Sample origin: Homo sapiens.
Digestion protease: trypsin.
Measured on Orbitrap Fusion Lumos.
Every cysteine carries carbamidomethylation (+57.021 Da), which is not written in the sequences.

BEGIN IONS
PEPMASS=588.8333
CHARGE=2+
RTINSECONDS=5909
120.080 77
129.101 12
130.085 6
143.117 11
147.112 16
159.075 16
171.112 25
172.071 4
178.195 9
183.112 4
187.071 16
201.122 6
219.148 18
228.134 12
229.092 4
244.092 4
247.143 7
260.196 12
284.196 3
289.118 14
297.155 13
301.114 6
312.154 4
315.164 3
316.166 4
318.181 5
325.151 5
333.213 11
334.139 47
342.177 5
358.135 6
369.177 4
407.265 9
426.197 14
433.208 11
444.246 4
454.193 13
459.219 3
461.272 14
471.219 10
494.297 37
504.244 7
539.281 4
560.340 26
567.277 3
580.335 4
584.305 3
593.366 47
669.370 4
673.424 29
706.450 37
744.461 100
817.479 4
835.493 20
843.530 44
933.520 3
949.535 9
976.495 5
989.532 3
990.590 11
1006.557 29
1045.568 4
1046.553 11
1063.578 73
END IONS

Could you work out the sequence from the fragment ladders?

For precursor m/z 588.8333 and charge 2+: neutral mass 1175.652 Da.

Stepping through the y ions from the C-terminus, beginning from water plus a proton (19.018):
y1 147.112: +128.094 = K
y2 260.196: +113.084 = L/I
y3 407.265: +147.069 = F
y4 494.297: +87.032 = S
y5 593.366: +99.069 = V
y6 706.450: +113.084 = L/I
y7 835.493: +129.043 = E
y8 949.535: +114.042 = N
y9 1006.557: +57.022 = G
y10 1063.578: +57.021 = G
Taking the last y ion from MH+ leaves 113.08 = L/I

b-ion series, N-terminus onward, starting at 1.007 (a proton):
b2 171.112: +170.105 = a gap (could be A + V, or G + L/I, in either order)
b3 228.134: +57.022 = G
b4 342.177: +114.043 = N
b5 471.219: +129.042 = E
b6 584.305: +113.086 = L/I

The match is the peptide LGGNEIVSFLK. Its calculated mass is 1175.655 Da. These steps cannot tell L from I.

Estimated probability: 0.99
Peak labels: immonium F at 120.080, y1-H2O at 129.101, y1-NH3 at 130.085, a2 at 143.117, y1 at 147.112, b2 at 171.112, int. GN at 172.071, b3 at 228.134, int. GGN at 229.092, int. NE at 244.092, y2 at 260.196, int. GNE at 301.114, b4-NH3 at 325.151, b4 at 342.177, int. GGNE at 358.135, y3 at 407.265, b5-NH3 at 454.193, b5 at 471.219, y4 at 494.297, b6-NH3 at 567.277, b6 at 584.305, y5 at 593.366, y6 at 706.450, y7-H2O at 817.479, y7 at 835.493, y8 at 949.535, y9-NH3 at 989.532, y9 at 1006.557, y10-H2O at 1045.568, y10-NH3 at 1046.553, y10 at 1063.578